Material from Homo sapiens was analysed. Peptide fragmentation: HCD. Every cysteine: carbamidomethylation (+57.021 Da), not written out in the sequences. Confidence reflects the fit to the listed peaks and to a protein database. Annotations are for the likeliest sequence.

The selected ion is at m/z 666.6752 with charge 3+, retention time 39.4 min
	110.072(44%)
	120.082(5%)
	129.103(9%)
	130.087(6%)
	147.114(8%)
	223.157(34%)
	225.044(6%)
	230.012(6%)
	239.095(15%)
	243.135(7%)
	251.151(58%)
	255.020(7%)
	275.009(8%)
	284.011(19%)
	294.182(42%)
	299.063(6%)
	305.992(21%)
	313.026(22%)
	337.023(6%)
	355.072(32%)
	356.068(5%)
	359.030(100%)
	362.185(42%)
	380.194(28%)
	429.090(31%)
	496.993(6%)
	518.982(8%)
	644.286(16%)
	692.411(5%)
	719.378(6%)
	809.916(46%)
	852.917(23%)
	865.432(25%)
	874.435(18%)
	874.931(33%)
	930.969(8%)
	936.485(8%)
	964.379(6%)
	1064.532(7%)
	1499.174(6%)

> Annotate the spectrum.
147.114 y1, 294.182 y2, 692.411 y5, 1064.532 y8, 809.916 y13++, 874.435 y14++, 930.969 y15++, 251.151 b2, 380.194 b3, 719.378 b6, 852.917 b14++, 129.103 y1-H2O, 130.087 y1-NH3, 865.432 y14-H2O++, 362.185 b3-H2O, 223.157 a2, 243.135 internal LE, 110.072 imm(H), 120.082 imm(F), 874.931 y14++ 13C

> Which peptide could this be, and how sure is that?
HLEPLESQEQDRIEFK
ID confidence: 99%

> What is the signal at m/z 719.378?
The peak at m/z 719.378 belongs to b6, i.e. the first 6 residues (HLEPLE), charge 1+.

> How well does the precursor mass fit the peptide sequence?
The error is +9.2 ppm, given a calculated m/z of 666.6691.